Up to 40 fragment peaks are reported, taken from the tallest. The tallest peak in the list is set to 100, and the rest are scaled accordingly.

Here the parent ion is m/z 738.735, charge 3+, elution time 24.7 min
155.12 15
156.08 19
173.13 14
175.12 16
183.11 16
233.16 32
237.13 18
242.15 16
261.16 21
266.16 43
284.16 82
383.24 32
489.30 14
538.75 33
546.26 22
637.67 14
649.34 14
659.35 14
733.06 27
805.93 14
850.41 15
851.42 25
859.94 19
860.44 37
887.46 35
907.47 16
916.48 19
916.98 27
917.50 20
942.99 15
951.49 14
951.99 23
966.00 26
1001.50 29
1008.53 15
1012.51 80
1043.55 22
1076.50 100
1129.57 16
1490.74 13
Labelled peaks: 383.24 (y3 +VHK) | 649.34 (y11++) | 805.93 (y14++ +VVD) | 887.46 (y15++ +Y) | 951.49 (y16++ +Q) | 1043.55 (y18++ +AL) | 917.50 (b8) | 859.94 (b15++) | 916.48 (b16++ +I) | 966.00 (b17++ +V) | 942.99 (y16-NH3++) | 183.11 (b2-NH3) | 1129.57 (b10-NH3) | 851.42 (b15-NH3++) | 907.47 (b16-H2O++) | 733.06 (precursor-NH3+++) | 860.44 (b15++ M+1) | 916.98 (b16++ M+1) | 951.99 (y16++ M+1)
Putative peptide: KALQYVVDNDRDSLTIVHK
Confidence: good
Next best: n/a
Formula: C97H160N28O31
Explained intensity: 40%
Cleavages seen: 8 of 18
Precursor neutral mass: 2213.183 Da
Residues the ladder does not order: A2-L3, V6-D8, N9-T15, H18-K19

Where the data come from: Proteins were proteolysed with trypsin. Data were collected on Q Exactive.